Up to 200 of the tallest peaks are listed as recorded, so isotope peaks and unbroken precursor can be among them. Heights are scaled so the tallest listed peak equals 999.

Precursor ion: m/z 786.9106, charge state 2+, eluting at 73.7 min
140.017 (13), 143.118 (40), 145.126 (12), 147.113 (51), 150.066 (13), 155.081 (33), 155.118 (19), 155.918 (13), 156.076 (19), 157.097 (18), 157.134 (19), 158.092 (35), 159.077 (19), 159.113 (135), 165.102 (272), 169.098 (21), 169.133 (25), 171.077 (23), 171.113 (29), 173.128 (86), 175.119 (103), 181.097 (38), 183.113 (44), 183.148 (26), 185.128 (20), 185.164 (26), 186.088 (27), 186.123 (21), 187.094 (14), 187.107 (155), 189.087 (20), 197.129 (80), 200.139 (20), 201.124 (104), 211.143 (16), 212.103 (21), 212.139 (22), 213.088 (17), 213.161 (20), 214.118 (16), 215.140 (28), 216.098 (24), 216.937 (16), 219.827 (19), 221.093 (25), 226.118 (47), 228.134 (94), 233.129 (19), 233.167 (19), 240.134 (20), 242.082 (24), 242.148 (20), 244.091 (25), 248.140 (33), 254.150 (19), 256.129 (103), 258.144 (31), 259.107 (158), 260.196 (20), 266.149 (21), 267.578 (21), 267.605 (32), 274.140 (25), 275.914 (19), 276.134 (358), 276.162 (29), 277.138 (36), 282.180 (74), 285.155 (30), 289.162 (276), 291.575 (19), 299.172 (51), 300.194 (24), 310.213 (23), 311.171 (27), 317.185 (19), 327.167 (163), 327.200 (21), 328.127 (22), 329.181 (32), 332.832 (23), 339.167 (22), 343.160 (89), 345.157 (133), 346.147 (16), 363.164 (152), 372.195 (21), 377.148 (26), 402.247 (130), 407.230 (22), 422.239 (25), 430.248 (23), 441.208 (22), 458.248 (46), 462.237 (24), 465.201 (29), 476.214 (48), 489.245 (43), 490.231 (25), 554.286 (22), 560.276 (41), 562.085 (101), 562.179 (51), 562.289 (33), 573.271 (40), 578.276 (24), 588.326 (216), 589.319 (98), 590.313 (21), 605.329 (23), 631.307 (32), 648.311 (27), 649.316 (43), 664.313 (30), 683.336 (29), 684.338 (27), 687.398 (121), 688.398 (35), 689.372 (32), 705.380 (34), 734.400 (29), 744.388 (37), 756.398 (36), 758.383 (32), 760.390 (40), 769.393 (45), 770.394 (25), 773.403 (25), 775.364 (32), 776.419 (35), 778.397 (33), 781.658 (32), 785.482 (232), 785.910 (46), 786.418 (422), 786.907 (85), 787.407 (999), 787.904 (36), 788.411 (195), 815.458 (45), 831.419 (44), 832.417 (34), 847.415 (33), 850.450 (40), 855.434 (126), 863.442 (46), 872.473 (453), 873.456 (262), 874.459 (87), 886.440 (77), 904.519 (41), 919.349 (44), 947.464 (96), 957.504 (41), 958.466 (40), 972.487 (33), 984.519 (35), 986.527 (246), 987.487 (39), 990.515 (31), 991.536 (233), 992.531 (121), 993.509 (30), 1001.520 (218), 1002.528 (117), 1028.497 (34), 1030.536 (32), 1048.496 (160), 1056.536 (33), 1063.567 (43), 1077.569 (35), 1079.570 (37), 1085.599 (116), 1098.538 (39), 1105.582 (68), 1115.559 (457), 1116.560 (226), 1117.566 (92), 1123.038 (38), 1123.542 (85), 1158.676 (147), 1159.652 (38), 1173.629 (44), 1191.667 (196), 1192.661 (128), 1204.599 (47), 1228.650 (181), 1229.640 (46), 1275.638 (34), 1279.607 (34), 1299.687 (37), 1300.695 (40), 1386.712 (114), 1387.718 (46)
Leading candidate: SVSALNQ(deam)GQVWIGGR
Probability correct: 95%
Close rivals: none in contention
Modified residues: deamidation on Q7; Molecular formula: C68H109N21O22; Share of listed intensity explained: 32%; From protein: Bone marrow proteoglycan (PRG2, P13727); Taxon: Homo sapiens; Residues whose order the peaks leave open: S1-V2
Identified fragments: [(1115.559, "y10"), (872.473, "y8"), (289.162, "y3"), (1116.560, "y10+i"), (1001.520, "y9"), (588.326, "y5"), (1228.650, "y11"), (327.167, "b4-18"), (187.107, "b2"), (159.113, "a2"), (402.247, "y4"), (855.434, "y8-17"), (687.398, "y6"), (1002.528, "y9+i"), (1386.712, "y13"), (175.119, "y1"), (256.129, "b3-18"), (228.134, "IGG internal"), (1117.566, "y10+2i"), (786.907, "p(2+)"), (886.440, "b9"), (299.172, "ALN internal"), (1387.718, "y13+i"), (815.458, "y7"), (1300.695, "y12+i"), (1098.538, "y10-17"), (1299.687, "y12"), (688.398, "y6+i"), (158.092, "y1-17"), (778.397, "p-17(2+)"), (758.383, "b8"), (258.144, "VSA internal"), (285.155, "GQV internal"), (683.336, "b7-18"), (734.400, "y14-18(2+)"), (274.140, "b3"), (554.286, "b6-18"), (169.098, "b2-18"), (240.134, "VSA-18 internal")]

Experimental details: Derived from Homo sapiens. Fragmentation = HCD.